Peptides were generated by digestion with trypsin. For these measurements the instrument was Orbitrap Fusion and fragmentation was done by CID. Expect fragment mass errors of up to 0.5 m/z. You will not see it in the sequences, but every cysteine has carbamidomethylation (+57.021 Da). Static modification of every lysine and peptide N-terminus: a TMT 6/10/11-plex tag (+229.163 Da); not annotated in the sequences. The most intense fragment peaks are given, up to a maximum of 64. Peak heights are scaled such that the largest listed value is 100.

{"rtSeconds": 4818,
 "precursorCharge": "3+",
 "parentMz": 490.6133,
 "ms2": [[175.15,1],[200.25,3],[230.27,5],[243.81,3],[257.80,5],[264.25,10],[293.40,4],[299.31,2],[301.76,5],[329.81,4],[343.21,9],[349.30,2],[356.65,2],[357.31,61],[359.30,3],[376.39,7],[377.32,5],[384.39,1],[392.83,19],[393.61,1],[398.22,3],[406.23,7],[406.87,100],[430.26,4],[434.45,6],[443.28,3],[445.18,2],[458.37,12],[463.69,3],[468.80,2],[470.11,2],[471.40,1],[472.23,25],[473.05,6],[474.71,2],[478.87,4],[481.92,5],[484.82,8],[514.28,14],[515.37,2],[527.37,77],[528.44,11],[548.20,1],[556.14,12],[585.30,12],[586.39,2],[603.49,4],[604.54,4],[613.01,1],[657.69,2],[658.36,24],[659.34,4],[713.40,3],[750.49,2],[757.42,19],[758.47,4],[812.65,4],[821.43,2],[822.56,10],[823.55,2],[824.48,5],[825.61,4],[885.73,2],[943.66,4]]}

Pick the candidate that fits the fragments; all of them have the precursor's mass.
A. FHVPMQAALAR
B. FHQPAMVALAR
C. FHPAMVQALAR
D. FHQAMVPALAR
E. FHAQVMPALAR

Option E: FHAQVMPALAR. Matched b and y fragment ions: 10 for A, 10 for B, 11 for C, 16 for D and 24 for E.

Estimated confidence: almost certain
Interpreted peaks: 175.15 [y(1)], 359.30 [y(3)], 430.26 [y(4)], 527.37 [y(5)], 264.25 [y(5)(2+)], 658.36 [y(6)], 329.81 [y(6)(2+)], 757.42 [y(7)], 443.28 [y(8)(2+)], 478.87 [y(9)(2+)], 514.28 [b(2)], 585.30 [b(3)], 713.40 [b(4)], 357.31 [b(4)(2+)], 406.87 [b(5)(2+)], 472.23 [b(6)(2+)], 556.14 [b(8)(2+)], 484.82 [parent-H2O(3+)], 515.37 [b(2)+i], 528.44 [y(5)+i], 586.39 [b(3)+i], 659.34 [y(6)+i], 758.47 [y(7)+i]